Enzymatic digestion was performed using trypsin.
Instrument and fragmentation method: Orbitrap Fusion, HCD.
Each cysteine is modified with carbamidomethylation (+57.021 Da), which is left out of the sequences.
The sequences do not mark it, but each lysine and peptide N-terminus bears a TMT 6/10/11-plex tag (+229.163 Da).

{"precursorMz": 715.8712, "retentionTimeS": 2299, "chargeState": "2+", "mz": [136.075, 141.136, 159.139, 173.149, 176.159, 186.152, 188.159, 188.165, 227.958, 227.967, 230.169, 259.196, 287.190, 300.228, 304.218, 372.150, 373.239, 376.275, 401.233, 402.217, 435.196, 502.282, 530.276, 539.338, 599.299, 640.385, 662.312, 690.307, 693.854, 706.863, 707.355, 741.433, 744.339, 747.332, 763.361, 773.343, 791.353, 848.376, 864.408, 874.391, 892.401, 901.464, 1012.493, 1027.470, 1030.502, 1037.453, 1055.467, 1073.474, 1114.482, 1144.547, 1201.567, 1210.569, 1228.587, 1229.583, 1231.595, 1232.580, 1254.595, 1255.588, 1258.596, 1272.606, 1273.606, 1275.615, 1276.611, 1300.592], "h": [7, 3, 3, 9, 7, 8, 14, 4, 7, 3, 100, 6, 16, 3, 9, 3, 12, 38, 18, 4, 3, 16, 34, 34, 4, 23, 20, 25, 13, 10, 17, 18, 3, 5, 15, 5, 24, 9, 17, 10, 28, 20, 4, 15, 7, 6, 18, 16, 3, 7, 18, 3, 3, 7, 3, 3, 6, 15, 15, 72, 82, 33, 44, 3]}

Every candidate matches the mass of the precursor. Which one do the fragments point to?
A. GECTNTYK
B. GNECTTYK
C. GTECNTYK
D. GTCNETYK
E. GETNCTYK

It's B: GNECTTYK. Matches among the b and y ions: 8 for A, 14 for B, 8 for C, 9 for D and 8 for E.

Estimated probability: 99%
Peak assignments: 136.075 immonium Y, 230.169 whole tag, 259.196 a1, 287.190 b1, 373.239 a2, 376.275 y1, 401.233 b2, 502.282 a3, 530.276 b3, 539.338 y2, 640.385 y3, 662.312 a4, 690.307 b4, 706.863 p-H2O 2+, 707.355 p-NH3 2+, 741.433 y4, 763.361 a5, 773.343 b5-H2O, 791.353 b5, 864.408 a6, 874.391 b6-H2O, 892.401 b6, 901.464 y5, 1012.493 y6-H2O, 1027.470 a7, 1030.502 y6, 1037.453 b7-H2O, 1055.467 b7, 1144.547 y7